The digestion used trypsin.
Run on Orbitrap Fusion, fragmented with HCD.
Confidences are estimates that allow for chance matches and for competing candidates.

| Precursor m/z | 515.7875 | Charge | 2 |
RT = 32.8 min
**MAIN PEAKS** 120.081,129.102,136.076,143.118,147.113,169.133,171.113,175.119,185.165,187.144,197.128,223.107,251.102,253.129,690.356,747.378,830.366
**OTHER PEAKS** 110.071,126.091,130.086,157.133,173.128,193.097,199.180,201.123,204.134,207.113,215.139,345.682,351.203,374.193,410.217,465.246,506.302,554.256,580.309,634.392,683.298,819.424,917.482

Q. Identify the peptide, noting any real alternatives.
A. LGIGPQGFGGK
How sure: 98%
Next best: none in contention

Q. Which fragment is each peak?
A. 147.113 y1 +K | 204.134 y2 +G | 465.246 y5 +GFG | 690.356 y7 +PQ | 345.682 y7++ | 747.378 y8 +G | 374.193 y8++ | 917.482 y10 +GI | 171.113 b2 +LG | 129.102 y1-H2O | 130.086 y1-NH3 | 143.118 a2 | 120.081 imm F

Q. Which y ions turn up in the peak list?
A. y1, y2, y5, y7, y8 and y10.